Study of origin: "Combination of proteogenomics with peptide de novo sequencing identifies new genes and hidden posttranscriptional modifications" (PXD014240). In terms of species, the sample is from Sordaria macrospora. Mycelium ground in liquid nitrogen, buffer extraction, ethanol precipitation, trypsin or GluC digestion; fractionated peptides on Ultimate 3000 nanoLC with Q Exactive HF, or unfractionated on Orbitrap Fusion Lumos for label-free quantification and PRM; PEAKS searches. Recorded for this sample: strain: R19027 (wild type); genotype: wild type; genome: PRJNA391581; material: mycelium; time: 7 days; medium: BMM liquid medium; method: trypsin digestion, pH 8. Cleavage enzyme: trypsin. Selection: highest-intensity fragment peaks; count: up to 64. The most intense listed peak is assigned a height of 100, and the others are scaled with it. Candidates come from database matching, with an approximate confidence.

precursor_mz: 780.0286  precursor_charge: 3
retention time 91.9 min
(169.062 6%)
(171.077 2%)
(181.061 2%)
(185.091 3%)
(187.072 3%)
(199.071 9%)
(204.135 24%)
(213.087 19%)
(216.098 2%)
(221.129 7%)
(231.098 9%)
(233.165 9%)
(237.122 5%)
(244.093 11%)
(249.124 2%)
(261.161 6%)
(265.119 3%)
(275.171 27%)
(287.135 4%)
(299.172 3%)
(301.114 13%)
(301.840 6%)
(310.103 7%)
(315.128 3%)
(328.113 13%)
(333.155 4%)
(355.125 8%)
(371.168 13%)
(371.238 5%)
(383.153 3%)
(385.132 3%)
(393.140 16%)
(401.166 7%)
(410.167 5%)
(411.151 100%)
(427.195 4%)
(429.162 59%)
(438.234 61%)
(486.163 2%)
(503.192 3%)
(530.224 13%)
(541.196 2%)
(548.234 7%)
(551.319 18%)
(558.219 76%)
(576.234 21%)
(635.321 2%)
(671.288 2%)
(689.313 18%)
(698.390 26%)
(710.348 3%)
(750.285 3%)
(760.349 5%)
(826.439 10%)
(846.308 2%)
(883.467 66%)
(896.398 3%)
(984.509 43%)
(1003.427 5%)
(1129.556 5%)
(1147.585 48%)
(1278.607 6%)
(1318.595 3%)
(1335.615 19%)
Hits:
  (pyro)-QSETFIANEGMYTGQFIYAGK (0.99)
PTMs: cyclisation to pyroglutamate on the N-terminus
Formula: C106H152N24O34S
Theoretical neutral mass: 2337.0623 Da
Error: +0.7 ppm
Bonds covered: 17 of 20
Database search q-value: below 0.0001
Protein: 60S ribosomal protein L2 (SMACR_08848, A0A8S8ZX45)
Organism: Sordaria macrospora
Stretches of unproven order: Q1-S2, N8-E9, G20-K21
Peaks accounted for: 411.151: b4-H2O+, 558.219: b5-H2O+, 883.467: y8+, 438.234: y4+, 429.162: b4+, 1147.585: y10+, 984.509: y9+, 275.171: y3+, 698.390: y6+, 204.135: y2+, 576.234: b5+, 213.087: int(ET-H2O), 1335.615: y12+, 689.313: b6+, 551.319: y5+, 328.113: b3+, 301.114: int(NEG), 244.093: int(NE), 826.439: y7+, 199.071: b2+, 231.098: int(ET), 233.165: int(FI-CO), 221.129: int(TF-CO), 548.234: a5+, 310.103: b3-H2O+, 401.166: a4+, 169.062: int(EG-H2O), 1278.607: y11+, 261.161: int(FI), 237.122: int(YT-CO), 1129.556: y10-H2O+, 1003.427: b9+, 760.349: b7+, 333.155: int(GQF), 287.135: int(TGQ), 315.128: int(ANE), 187.072: int(EG), 265.119: int(YT), 299.172: int(IAN), 1318.595: y12-NH3+, 249.124: int(TF), 216.098: int(NE-CO), 181.061: b2-H2O+, 171.077: a2+